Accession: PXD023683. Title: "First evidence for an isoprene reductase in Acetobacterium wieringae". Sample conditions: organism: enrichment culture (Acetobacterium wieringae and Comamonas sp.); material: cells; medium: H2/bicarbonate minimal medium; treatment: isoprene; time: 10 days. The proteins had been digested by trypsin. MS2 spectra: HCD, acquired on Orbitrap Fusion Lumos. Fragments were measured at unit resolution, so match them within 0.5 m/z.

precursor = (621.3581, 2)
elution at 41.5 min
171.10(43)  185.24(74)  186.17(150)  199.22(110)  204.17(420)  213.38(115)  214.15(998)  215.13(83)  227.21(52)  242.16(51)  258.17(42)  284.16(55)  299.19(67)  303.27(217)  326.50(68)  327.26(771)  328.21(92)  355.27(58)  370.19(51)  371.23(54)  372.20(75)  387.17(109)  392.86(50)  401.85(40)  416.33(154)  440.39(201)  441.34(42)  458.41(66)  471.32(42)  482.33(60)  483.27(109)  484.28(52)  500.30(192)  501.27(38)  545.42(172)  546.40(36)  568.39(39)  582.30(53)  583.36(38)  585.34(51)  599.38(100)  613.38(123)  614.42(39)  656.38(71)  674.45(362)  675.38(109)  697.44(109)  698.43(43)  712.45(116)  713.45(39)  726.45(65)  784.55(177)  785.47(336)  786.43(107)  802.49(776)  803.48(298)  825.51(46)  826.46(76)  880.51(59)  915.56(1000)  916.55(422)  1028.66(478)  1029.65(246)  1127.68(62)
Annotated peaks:
y2 204.17
y3 303.27
y4 416.33
y5 545.42
y6 674.45
y7 802.49
y7^2+ 401.85
y8 915.56
y8^2+ 458.41
y9 1028.66
y10 1127.68
b2 214.15
b3 327.26
b4 440.39
b5 568.39
b6 697.44
b7 826.46
y6-18 656.38
y7-18 784.55
y7-17 785.47
a3 299.19
a2 or y2-18 186.17
b4 isotope 441.34
y5 isotope 546.40
y6 isotope 675.38
b6 isotope 698.43
y7-17 isotope 786.43
y7 isotope 803.48
y8 isotope 916.55
y9 isotope 1029.65
Possible identities:
#1 [Carbamyl]-AVLLQEELVGK (very likely, 85%)
#2 other (long shot, 15%)
Monoisotopic mass: 1240.7027 Da
Precursor mass error: -0.8 ppm
Explained intensity: 77%
Bonds covered: 9 of 10
Neutral mass: 1240.702 Da
Order taken from the database: G10-K11